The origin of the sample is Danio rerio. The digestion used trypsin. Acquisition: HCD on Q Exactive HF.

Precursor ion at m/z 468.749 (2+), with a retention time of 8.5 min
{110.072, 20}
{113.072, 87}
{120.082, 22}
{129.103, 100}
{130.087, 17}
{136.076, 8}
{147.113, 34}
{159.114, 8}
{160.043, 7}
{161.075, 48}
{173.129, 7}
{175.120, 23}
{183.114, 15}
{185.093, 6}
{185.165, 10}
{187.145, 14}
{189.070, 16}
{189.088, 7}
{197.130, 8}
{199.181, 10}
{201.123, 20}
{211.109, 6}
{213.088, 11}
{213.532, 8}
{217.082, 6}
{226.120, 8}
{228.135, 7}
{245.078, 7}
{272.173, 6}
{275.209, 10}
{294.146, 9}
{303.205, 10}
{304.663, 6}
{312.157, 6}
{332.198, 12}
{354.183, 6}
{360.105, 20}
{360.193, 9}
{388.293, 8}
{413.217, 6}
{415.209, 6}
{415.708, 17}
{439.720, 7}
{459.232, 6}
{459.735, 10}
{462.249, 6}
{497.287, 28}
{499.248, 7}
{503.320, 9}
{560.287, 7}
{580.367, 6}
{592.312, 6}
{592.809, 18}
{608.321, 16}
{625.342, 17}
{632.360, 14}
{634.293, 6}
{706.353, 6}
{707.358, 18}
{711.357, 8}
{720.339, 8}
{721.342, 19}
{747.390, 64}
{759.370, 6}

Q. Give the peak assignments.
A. 110.072: immonium H; 129.103: y_1-H2O+; 130.087: y_1-NH3+; 147.113: y_1+; 185.093: a_2+; 213.088: b_2+; 294.146: b_3-H2O+; 303.205: y_3+; 304.663: y_6-NH3++; 312.157: b_3+; 497.287: y_5+; 608.321: y_6-NH3+; 625.342: y_6+; 634.293: b_6+

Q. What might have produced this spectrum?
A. (-17.03)-QTVQGHGVK (0.99)

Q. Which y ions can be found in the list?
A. y1, y3, y5 and y6.